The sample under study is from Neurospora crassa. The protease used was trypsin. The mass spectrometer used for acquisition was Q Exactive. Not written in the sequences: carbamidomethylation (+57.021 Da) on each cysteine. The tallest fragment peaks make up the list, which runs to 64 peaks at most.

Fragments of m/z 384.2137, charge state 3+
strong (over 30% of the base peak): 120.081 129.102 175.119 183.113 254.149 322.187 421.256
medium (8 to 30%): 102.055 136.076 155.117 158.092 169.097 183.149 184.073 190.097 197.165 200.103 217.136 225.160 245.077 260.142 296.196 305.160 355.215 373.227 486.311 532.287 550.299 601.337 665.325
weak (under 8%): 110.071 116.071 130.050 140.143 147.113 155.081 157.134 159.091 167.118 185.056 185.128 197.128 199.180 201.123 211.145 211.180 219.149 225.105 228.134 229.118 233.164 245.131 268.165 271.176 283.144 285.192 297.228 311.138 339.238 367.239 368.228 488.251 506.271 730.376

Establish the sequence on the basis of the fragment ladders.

The precursor appears at m/z 384.2137 with charge 3+; its neutral mass is 1149.619 Da.

y series, C-terminal end first, starting from the mass of water plus a proton (19.018):
y1 175.119: +156.101 = R
y2 322.187: +147.068 = F
y3 421.256: +99.069 = V
y4 550.299: +129.043 = E
y5 665.325: +115.026 = D
End of the y ladder to MH+: 485.30 = residues not identified by this step

From the N-terminus, the b series, with one proton (1.007) as its origin:
b2 260.142: +259.135 = a gap (could be K + M, in either order)
b3 373.227: +113.085 = L/I
b4 486.311: +113.084 = L/I
b5 601.337: +115.026 = D
b6 730.376: +129.039 = E
The gap from the last b ion to the whole peptide (MH+, less water) is 402.24, which corresponds to residues not identified by this step

So far the sequence reads <gap 259.135>LLDEVFR, with masses in place of the unread parts. Mass does not tell L from I, so L stands for either.

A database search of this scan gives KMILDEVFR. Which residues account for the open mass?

The gap of 259.135 is KM, calculated 259.135.
Whole peptide: calculated 1149.622 Da, measured 1149.619.

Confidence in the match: secure
Fragment annotation:
ion	m/z
immonium E	102.055
immonium F	120.081
y1-NH3	158.092
y1	175.119
int. LD-CO	201.123
int. MI-CO	217.136
int. LD	229.118
int. DE	245.077
int. MI	245.131
b2	260.142
y2-NH3	305.160
y2	322.187
b3-H2O	355.215
b3	373.227
y3	421.256
b4	486.311
y4-H2O	532.287
y4	550.299
b5	601.337
y5	665.325
b6	730.376